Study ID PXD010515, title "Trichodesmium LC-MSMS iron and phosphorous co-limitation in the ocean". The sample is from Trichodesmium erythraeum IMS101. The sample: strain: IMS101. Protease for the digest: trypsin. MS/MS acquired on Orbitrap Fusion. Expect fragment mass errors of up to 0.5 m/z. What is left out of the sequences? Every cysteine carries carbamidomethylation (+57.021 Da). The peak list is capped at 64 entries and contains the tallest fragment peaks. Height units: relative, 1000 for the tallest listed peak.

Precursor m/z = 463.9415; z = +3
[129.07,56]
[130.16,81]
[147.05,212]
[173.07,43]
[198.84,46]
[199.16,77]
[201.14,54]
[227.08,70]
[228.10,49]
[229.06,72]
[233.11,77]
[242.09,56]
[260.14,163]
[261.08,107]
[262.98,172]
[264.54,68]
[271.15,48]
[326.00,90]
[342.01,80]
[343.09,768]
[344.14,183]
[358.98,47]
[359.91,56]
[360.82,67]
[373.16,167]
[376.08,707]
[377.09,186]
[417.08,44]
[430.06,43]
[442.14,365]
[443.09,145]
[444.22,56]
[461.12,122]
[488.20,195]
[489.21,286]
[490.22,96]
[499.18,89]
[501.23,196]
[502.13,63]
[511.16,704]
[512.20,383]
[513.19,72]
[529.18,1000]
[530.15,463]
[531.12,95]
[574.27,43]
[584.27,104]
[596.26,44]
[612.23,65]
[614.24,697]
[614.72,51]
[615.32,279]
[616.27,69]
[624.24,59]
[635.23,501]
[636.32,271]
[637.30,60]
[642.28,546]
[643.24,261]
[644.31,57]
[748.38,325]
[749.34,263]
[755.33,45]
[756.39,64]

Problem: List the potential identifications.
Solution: RADVSILFDLIK
How sure: 0.99
Next best: none close

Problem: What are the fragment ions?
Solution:
y1 +K: 147.05
y2 +I: 260.14
y3 +L: 373.16
y4 +D: 488.20
y5 +F: 635.23
y6 +L: 748.38
b3 +RAD: 343.09
b4 +V: 442.14
b5 +S: 529.18
b6 +I: 642.28
b7 +L: 755.33
y2-H2O: 242.09
b3-NH3: 326.00
b5-H2O: 511.16
b6-H2O: 624.24
a5: 501.23
b4 M+1: 443.09
b5 M+1: 530.15
y5 M+1: 636.32
b6 M+1: 643.24

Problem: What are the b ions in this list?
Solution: b3, b4, b5, b6 and b7.

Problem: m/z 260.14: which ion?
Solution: It is y2 at m/z 260.14: the last 2 residues (IK), charge 1+.

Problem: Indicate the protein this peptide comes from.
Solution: GCN5-related N-acetyltransferase (Tery_4425, Q10WG1), residues 13 to 24.

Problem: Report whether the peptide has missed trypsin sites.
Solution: After R1; 1 in total.